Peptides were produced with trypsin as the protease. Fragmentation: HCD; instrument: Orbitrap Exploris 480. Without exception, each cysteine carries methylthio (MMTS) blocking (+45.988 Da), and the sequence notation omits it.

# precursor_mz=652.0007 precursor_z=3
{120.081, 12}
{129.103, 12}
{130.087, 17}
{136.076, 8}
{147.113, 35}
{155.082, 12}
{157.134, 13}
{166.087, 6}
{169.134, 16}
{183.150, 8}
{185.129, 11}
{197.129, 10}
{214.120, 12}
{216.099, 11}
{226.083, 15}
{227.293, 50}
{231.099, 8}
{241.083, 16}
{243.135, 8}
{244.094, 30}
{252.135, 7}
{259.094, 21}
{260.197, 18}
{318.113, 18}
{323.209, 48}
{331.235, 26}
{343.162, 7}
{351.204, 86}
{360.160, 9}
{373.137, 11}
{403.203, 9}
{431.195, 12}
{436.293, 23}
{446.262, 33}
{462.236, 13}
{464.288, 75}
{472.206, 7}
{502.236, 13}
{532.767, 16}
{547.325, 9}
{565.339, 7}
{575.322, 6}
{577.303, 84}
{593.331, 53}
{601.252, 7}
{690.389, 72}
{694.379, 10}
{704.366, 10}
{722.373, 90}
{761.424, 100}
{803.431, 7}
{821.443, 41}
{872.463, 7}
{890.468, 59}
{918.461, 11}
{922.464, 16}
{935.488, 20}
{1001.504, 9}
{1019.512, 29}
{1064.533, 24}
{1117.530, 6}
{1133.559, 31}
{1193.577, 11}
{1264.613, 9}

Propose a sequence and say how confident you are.
PGPVIEEVNEEALMDAIK
Certainty: very high
Also possible: none close

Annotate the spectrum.
129.10 → y1-18
130.09 → y1-17
147.11 → y1
155.08 → b2
157.13 → AL-28 internal
169.13 → PV-28 internal
185.13 → AL internal
197.13 → PV internal
214.12 → VN internal
216.10 → NE-28 internal
226.08 → NE-18 internal
231.10 → EE-28 internal
241.08 → EE-18 internal
243.14 → IE internal
244.09 → NE internal
252.14 → b3
259.09 → EE internal
260.20 → y2
318.11 → MDA internal
323.21 → a4
331.24 → y3
343.16 → EVN internal
351.20 → b4
360.16 → LMD internal
373.14 → NEE internal
431.20 → ALMD internal
436.29 → a5
446.26 → y4
464.29 → b5
472.21 → EEVN internal
565.34 → a6
575.32 → b6-18
577.30 → y5
593.33 → b6
690.39 → y6
694.38 → a7
704.37 → b7-18
722.37 → b7
761.42 → y7
803.43 → b8-18
821.44 → b8
872.46 → y8-18
890.47 → y8
918.46 → b9-17
935.49 → b9
1001.50 → y9-18
1019.51 → y9
1064.53 → b10
1133.56 → y10
1193.58 → b11
1264.61 → b12

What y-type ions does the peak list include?
y1, y2, y3, y4, y5, y6, y7, y8, y9 and y10.